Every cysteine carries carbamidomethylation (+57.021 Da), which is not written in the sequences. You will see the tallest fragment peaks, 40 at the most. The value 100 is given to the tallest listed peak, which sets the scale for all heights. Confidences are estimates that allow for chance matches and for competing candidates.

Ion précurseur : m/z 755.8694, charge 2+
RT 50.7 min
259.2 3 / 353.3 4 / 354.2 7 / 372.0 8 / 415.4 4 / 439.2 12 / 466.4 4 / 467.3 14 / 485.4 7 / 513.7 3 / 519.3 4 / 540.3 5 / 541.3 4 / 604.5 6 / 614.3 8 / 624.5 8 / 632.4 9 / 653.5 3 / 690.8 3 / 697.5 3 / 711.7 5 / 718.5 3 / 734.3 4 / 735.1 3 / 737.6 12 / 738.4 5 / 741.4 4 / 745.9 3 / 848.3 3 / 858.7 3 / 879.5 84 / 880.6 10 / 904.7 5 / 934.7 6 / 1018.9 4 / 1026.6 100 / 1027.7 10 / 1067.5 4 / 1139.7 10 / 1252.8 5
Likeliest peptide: EQ[+0.9840]LIFPEIDYDK
Confidence: 0.85
Formula: C70H103N13O24 | Calculated monoisotopic mass: 1509.7239 Da | Error: +0.2 ppm | Bond coverage: 6 of 11 | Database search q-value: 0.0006 | Protein: Large ribosomal subunit protein uL5 (rplE, P12877) | Location: 134-145 | Observed mass: 1509.724 Da
Matched peaks: 540.3 y4, 653.5 y5, 879.5 y7, 1026.6 y8, 1139.7 y9, 1252.8 y10, 259.2 b2, 485.4 b4, 632.4 b5, 354.2 b3-H2O, 467.3 b4-H2O, 614.3 b5-H2O, 604.5 a5, 880.6 y7 isotope, 1027.7 y8 isotope

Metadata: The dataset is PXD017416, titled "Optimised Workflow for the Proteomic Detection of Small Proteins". Sample species: Bacillus subtilis subsp. subtilis str. 168. The peptides come from proteins digested with trypsin. Fragmentation type: CID. Fragment tolerance: 0.5 m/z.